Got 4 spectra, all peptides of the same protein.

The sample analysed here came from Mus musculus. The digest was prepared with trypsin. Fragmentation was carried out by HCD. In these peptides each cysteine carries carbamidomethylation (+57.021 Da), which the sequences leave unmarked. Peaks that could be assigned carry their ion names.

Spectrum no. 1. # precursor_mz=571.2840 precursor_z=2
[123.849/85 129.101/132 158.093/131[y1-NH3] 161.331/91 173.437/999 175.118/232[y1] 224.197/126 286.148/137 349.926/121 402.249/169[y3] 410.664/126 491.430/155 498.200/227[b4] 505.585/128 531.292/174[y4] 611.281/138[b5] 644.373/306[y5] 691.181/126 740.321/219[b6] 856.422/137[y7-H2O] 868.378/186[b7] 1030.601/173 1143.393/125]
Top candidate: [-17.0265]-QRDDLEQVR [very high]

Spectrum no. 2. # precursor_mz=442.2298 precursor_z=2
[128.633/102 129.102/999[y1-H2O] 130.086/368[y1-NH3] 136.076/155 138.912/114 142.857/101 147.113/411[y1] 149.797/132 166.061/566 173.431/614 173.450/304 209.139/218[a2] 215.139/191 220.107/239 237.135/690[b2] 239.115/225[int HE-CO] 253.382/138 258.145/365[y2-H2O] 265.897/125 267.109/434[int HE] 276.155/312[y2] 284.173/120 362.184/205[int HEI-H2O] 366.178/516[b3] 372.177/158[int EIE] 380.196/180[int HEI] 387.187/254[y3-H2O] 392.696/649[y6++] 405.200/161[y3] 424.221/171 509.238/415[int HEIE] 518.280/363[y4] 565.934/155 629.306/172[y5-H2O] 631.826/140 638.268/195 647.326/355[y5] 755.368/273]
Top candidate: VHEIEEK [very high]

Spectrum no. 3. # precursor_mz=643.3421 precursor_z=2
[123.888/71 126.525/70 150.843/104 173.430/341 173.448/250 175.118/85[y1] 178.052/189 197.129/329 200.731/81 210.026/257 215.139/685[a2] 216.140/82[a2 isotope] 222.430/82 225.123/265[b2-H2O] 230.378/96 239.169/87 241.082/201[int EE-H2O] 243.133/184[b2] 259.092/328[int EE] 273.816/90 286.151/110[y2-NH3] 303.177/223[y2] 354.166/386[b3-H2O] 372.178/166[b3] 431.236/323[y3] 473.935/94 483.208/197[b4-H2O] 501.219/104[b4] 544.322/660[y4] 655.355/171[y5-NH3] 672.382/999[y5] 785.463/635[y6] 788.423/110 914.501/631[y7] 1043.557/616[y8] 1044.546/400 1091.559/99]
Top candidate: ELEELQLQQR [very high]

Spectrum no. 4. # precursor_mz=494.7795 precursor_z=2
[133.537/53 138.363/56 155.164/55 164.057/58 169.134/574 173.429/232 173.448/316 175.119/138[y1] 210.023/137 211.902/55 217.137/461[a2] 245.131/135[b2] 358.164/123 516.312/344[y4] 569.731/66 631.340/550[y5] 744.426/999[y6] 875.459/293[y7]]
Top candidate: LMIDEIVR [very high]

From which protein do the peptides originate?
Meiosis-specific nuclear structural protein 1 (Mns1, Q61884).

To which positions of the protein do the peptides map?
LMIDEIVR (214-221), VHEIEEK (288-294), QRDDLEQVR (312-320), ELEELQLQQR (426-435).

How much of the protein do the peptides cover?
covered=34; length=491 residues; coverage=7%